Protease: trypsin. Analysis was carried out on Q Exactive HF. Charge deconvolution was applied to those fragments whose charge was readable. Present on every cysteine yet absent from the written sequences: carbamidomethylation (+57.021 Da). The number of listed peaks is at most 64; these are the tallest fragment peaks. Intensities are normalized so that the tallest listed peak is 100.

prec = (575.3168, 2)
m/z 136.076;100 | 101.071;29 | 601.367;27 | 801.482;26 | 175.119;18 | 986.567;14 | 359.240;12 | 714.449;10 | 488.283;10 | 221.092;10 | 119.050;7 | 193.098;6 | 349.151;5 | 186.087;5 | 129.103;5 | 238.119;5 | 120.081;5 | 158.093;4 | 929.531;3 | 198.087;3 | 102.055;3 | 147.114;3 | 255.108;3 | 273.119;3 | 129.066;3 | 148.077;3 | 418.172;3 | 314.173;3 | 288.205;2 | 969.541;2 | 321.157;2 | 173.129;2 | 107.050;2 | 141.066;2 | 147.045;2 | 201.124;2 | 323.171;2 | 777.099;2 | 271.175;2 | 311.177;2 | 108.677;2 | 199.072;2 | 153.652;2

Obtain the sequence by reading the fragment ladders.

Since the precursor at m/z 575.3168 has charge 2+, its neutral mass is 1148.619 Da.

From a start of water plus a proton (19.018), the y ions read from the C-terminal end:
y1 175.119: +156.101 = R
y2 288.205: +113.086 = L/I
y3 359.240: +71.035 = A
y4 488.283: +129.043 = E
y5 601.367: +113.084 = L/I
y6 714.449: +113.082 = L/I
y7 801.482: +87.033 = S
y9 986.567: +185.085 = a gap that could be A + N, or G + Q
Going from the last y ion to the whole peptide (MH+): 163.06 = Y

b ladder from the N-terminus, baseline proton = 1.007:
b2 221.092: +220.085 = a gap that could be G + Y
b3 349.151: +128.059 = Q

From b 221.092, y 986.567 and the neutral mass: 57.03 = G

The matching sequence is YGQSILEALR, which has a calculated mass of 1148.619 Da. The steps do not tell L from I, so the letters chosen there are not shown by the ladders.

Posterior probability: 99%
Peak labels: 175.119: y1 | 288.205: y2 | 359.240: y3 | 488.283: y4 | 601.367: y5 | 714.449: y6 | 801.482: y7 | 986.567: y9 | 221.092: b2 | 349.151: b3 | 158.093: y1-NH3 | 271.175: y2-NH3 | 969.541: y9-NH3 | 418.172: b4-H2O | 193.098: a2 | 321.157: a3 | 173.129: int. SI-CO | 186.087: int. GQ | 201.124: int. SI | 255.108: int. GQS-H2O | 273.119: int. GQS | 314.173: int. LEA | 101.071: immonium Q | 102.055: immonium E | 136.076: immonium Y